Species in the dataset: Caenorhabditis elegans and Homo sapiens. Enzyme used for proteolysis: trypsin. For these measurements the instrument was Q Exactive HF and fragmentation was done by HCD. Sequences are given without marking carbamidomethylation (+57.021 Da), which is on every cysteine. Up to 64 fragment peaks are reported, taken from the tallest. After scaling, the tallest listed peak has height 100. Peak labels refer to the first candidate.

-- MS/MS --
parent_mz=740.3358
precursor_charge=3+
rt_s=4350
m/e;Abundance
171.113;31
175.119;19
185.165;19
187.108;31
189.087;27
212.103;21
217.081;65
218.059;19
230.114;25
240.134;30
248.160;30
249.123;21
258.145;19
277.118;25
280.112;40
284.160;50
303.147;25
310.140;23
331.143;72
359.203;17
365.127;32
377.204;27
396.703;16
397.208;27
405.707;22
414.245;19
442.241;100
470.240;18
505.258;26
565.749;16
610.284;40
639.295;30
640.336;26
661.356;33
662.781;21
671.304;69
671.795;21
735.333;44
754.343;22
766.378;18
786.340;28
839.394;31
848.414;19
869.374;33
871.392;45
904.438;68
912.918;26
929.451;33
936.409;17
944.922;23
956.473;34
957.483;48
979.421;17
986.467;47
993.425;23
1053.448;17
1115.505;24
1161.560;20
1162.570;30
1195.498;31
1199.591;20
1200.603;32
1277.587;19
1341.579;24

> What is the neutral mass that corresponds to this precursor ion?
A neutral mass of 2217.986 Da follows from (m/z − 1.00728) × 3.

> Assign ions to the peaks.
331.143 (b3), 671.304 (y13^2), 871.392 (y17^2), 735.333 (y7), 365.127 (internal-GCF), 171.113 (b2), 839.394 (y17-CH4SO^2), 248.160 (y2), 639.295 (y13-CH4SO^2), 786.340 (y15^2), 377.204 (y3), 303.147 (a3), 1341.579 (y13), 993.425 (y10), 944.922 (y18^2), 754.343 (y15-CH4SO^2), 212.103 (internal-PGG), 662.781 (y13-NH3^2), 1277.587 (y13-CH4SO), 1053.448 (y20^2), 936.409 (y9), 565.749 (y11^2)

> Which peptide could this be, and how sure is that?
IGCFGLTEPNHGSNPGGM(ox)ETK [0.99]

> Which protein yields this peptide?
Probable glutaryl-CoA dehydrogenase, mitochondrial (F54D5.7, Q20772, Caenorhabditis elegans), residues 146 to 166.

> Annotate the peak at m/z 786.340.
Identity of m/z 786.340: y15^2 - the last 15 residues (TEPNHGSNPGGMETK), charge 2+.